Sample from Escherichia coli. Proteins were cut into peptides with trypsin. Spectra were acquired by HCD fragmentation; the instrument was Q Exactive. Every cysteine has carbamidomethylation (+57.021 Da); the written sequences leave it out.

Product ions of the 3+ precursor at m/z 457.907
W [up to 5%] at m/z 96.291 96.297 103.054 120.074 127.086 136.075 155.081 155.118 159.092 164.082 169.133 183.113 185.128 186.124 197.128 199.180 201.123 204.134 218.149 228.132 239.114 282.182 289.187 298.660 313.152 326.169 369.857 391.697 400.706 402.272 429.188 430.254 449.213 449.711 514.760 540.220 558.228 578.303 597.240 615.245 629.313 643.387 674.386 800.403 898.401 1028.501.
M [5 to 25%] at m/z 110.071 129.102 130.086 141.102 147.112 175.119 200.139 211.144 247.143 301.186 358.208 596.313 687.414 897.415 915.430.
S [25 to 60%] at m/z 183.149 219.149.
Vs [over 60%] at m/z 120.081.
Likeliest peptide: FVPIN(deam)GFHTGPGK
ID confidence: 0.99
PTMs: deamidation on N5
Theoretical neutral mass: 1370.6983 Da
Matched intensity: 77%
Cleavages seen: 9 of 12
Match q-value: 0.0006
Measured neutral mass: 1370.699 Da
Stretches of unproven order: F1-V2, G6-F7, H8-T9
Peaks accounted for: Imm-H at 110.071 | Imm-F at 120.081 | int. GP-CO at 127.086 | y1-H2O at 129.102 | y1-NH3 at 130.086 | y1 at 147.112 | int. GP at 155.081 | int. VP-CO at 169.133 | int. PI-CO at 183.149 | y2-H2O at 186.124 | int. VP at 197.128 | y2 at 204.134 | int. PI at 211.144 | a2 at 219.149 | int. HT at 239.114 | b2 at 247.143 | y6²⁺ at 298.660 | y3 at 301.186 | int. TGPG at 313.152 | int. PIN(deam) at 326.169 | y4 at 358.208 | y8-H2O²⁺ at 391.697 | y8²⁺ at 400.706 | y9-H2O²⁺ at 449.213 | y10²⁺ at 514.760 | y6-H2O at 578.303 | y6 at 596.313 | y8 at 800.403 | y9-H2O at 897.415 | y9-NH3 at 898.401 | y9 at 915.430